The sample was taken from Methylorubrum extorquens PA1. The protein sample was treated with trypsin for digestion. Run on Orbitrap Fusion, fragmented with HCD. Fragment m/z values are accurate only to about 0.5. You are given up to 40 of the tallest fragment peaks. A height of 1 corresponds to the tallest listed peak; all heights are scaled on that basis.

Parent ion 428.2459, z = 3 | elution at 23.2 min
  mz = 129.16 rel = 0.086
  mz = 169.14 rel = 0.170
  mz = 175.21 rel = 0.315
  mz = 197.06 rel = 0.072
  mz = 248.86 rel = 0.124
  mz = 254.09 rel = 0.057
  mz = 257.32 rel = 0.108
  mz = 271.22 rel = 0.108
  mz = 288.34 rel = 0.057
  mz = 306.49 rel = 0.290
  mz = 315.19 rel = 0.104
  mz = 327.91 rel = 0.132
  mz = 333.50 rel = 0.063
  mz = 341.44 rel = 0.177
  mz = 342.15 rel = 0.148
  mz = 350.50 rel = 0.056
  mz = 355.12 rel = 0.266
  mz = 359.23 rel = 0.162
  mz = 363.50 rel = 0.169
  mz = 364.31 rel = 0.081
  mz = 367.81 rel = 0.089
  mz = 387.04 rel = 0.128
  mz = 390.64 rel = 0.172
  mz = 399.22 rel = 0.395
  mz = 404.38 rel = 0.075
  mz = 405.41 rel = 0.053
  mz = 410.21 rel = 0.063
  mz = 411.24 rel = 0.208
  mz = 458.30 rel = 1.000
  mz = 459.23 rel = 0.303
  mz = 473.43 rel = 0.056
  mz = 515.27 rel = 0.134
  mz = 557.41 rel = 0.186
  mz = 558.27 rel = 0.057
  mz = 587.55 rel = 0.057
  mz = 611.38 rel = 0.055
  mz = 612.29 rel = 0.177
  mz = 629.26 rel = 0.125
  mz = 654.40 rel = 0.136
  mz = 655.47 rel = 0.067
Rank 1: DRDKNPVVALR
Estimated probability: 99%
Runners-up: none
Mods: none
Elemental formula: C54H95N19O17
Theoretical neutral mass: 1281.7153 Da
Mass error: +0.4 ppm
Bond coverage: 8 of 10
Neutral mass: 1281.716 Da
Fragment assignments:
175.21,y1
254.09,b2-H2O
271.22,y2-NH3
288.34,y2
315.19,b5^2
327.91,y6^2
359.23,y3
387.04,b3
404.38,b7-H2O^2
458.30,y4
459.23,y4 13C
515.27,b4
557.41,y5
558.27,y5 13C
611.38,b5-H2O
612.29,b5-NH3
629.26,b5
654.40,y6
655.47,y6 13C